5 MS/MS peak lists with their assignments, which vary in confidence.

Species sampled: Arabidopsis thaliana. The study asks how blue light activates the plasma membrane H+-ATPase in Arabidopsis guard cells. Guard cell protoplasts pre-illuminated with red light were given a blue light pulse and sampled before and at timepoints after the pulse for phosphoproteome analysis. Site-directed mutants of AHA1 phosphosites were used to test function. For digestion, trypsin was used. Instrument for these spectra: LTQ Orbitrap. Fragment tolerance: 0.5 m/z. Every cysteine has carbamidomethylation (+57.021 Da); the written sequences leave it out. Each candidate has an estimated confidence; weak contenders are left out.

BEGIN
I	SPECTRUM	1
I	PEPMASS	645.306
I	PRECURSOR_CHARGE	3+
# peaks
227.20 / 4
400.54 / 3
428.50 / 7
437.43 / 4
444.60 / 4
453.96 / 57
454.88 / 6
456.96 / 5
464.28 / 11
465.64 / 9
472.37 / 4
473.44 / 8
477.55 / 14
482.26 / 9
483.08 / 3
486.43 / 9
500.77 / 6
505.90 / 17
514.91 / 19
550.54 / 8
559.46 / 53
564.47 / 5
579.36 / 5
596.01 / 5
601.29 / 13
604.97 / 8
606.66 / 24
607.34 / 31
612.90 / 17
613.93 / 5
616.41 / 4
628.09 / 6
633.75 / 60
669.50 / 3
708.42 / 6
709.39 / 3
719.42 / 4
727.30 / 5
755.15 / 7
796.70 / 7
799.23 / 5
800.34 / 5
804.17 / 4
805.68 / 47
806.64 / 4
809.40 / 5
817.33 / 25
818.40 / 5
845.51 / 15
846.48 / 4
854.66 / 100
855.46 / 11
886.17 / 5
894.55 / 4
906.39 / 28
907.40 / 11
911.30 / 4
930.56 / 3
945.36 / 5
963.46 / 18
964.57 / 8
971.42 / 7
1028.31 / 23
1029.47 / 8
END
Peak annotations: no ion series assigned
ID: no reliable match

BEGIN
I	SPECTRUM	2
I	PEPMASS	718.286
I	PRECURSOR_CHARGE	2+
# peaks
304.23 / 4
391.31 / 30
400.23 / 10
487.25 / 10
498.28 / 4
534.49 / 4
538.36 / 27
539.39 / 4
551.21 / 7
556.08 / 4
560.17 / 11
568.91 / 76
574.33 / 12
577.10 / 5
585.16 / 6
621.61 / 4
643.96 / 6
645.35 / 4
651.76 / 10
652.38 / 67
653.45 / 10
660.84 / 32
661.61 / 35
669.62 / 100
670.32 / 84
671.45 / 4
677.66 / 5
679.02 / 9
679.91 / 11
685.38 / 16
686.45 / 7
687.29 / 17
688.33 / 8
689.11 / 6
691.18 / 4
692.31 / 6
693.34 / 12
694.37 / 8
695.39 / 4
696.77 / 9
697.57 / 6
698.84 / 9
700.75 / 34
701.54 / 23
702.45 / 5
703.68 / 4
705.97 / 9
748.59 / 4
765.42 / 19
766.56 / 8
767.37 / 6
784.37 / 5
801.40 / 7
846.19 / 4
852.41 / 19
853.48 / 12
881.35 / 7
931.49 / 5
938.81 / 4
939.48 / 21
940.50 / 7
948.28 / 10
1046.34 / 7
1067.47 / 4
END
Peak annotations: no ion series assigned
ID: no peptide assigned

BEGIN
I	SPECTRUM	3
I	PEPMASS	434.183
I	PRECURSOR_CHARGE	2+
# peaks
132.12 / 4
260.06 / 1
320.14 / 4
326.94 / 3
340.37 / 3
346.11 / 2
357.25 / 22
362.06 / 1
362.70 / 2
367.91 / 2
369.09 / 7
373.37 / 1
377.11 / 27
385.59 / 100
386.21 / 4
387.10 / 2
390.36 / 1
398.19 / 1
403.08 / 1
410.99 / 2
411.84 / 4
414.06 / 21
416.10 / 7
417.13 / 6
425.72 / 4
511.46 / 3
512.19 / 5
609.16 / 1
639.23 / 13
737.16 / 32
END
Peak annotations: no ion series assigned
ID: unidentified

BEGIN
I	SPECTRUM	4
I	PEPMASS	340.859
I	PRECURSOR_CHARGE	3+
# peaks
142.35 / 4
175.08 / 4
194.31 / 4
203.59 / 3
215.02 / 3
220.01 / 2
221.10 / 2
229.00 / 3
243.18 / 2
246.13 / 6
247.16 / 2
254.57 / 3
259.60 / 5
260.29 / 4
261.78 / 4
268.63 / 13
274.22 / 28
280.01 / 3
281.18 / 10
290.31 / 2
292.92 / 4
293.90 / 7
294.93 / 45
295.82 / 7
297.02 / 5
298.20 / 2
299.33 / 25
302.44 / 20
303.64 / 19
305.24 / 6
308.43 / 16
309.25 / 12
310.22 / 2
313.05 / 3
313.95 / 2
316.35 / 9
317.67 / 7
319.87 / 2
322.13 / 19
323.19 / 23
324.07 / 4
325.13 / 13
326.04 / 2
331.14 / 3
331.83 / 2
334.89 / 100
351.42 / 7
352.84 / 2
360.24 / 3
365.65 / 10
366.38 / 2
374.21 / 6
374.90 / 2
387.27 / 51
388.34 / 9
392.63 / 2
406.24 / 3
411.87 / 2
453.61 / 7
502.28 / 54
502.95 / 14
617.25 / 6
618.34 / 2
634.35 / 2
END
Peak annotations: no ion series assigned
ID: unassigned

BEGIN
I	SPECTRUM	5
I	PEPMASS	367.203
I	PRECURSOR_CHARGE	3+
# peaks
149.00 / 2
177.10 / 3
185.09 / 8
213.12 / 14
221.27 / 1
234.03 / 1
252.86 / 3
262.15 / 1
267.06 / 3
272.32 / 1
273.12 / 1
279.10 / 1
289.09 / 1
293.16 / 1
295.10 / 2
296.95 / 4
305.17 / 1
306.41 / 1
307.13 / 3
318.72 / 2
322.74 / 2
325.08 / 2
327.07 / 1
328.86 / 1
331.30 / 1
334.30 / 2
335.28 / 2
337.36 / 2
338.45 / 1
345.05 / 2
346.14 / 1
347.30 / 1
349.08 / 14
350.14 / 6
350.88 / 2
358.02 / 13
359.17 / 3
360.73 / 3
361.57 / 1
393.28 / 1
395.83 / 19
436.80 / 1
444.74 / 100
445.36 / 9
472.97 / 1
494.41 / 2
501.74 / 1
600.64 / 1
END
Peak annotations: no ion series assigned
ID: unassigned